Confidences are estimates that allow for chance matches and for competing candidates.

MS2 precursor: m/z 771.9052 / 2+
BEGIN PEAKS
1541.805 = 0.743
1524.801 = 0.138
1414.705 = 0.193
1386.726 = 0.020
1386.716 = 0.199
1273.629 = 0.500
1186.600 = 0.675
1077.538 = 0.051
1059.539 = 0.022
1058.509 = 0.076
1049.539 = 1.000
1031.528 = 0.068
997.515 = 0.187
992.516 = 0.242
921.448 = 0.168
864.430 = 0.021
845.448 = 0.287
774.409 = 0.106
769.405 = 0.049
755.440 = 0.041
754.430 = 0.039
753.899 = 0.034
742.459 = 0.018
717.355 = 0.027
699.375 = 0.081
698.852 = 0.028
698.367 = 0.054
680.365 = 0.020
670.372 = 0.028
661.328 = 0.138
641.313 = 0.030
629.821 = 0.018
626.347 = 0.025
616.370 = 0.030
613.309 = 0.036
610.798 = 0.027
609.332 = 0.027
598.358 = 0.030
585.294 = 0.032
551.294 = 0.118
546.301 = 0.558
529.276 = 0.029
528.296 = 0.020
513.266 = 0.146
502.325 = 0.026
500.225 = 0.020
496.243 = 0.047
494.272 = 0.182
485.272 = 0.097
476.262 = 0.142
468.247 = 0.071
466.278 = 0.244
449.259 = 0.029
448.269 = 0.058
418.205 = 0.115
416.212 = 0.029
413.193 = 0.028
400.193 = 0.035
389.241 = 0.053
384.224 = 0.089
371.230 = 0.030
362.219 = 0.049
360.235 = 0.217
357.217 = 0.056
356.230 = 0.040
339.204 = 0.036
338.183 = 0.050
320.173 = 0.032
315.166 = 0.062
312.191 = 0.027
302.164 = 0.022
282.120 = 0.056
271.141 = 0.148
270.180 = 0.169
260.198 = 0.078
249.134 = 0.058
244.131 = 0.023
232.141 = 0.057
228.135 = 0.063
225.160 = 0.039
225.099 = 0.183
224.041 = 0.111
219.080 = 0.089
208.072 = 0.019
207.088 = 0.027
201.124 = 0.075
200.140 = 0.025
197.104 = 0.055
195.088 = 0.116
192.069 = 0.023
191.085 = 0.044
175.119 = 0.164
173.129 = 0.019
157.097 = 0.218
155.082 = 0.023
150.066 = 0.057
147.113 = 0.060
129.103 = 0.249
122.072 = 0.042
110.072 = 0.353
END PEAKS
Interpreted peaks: 147.11 y(1) +K | 360.24 y(3) +GR | 546.30 y(5) +GE | 661.33 y(6) +D | 774.41 y(7) +L | 845.45 y(8) +A | 992.52 y(9) +F | 1049.54 y(10) +G | 1186.60 y(11) +H | 1273.63 y(12) +S | 1386.72 y(13) +L | 157.10 b(2) +GV | 270.18 b(3) +L | 357.22 b(4) +S | 494.27 b(5) +H | 551.29 b(6) +G | 698.37 b(7) +F | 769.41 b(8) +A | 997.52 b(10) +LD | 698.85 b(14)^2+ | 529.28 y(5)-NH3 | 1031.53 y(10)-H2O | 585.29 y(11)-NH3^2+ | 339.20 b(4)-H2O | 476.26 b(5)-H2O | 129.10 a(2) | 466.28 a(5) | 670.37 a(7) | 173.13 internal LS-CO | 195.09 internal HG | 197.10 internal SH-CO | 201.12 internal LS | 207.09 internal SH-H2O | 225.10 internal SH | 282.12 internal SHG | 320.17 internal LSH-H2O | 338.18 internal LSH | 400.19 internal GEGR | 413.19 internal HGFA | 110.07 imm(H)
Best match: GVLSHGFALDGEGRK 0.99
Elemental formula: C67H107N21O21
Theoretical neutral mass: 1541.7950 Da
Cleavages seen: 11 of 14
Species: Bacillus subtilis
Measured neutral mass: 1541.796 Da
Residues the ladder does not order: G1-V2, G11-E12, G13-R14

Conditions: Sample: Bacillus subtilis subsp. subtilis str. 168. Sample conditions: strain: 168. Digest: trypsin. Acquisition instrument: Q Exactive.